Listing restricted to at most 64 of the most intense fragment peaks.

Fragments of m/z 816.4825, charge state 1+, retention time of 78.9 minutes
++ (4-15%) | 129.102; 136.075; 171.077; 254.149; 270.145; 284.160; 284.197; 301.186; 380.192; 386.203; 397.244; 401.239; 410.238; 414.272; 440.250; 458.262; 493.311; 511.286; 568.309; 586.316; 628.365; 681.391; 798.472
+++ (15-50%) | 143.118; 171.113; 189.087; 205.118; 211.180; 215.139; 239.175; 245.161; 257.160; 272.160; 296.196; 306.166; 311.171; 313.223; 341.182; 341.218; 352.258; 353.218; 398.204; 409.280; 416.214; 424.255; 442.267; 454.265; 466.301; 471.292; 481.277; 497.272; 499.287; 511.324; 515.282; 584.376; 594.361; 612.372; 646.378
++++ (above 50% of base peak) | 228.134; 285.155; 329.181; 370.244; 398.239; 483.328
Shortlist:
* GIIGGLTSV	very strong
PTMs: none | Formula: C36H65N9O12 | Bond coverage: 6 of 8 | Species: Homo sapiens | Neutral mass: 815.475 Da
Explained peaks: y2 = 205.118, y3 = 306.166, y7 = 646.378, b2 = 171.113, b3 = 284.197, b4 = 341.218, b5 = 398.239, b6 = 511.324, b7 = 612.372, y4-H2O = 401.239, y5-H2O = 458.262, y6-H2O = 515.282, y7-H2O = 628.365, b6-H2O = 493.311, b7-H2O = 594.361, b8-H2O = 681.391, a2 = 143.118, a4 = 313.223, a5 = 370.244, a6 = 483.328, a7 = 584.376, precursor-H2O = 798.472, int. IGG = 228.134, int. GLT-H2O = 254.149, int. GLT = 272.160, int. GGLT = 329.181

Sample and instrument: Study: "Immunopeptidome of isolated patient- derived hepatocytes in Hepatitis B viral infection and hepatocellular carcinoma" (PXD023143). Species: Homo sapiens. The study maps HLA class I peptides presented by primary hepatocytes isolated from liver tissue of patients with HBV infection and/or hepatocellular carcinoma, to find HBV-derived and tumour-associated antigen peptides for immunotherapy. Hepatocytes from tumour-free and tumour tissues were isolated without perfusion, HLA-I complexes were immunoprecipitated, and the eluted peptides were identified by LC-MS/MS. Experimental condition: extract: HLA-I bound peptides (immunoprecipitation). No protease was added before measurement. Spectra from Orbitrap Fusion Lumos, fragmentation method HCD.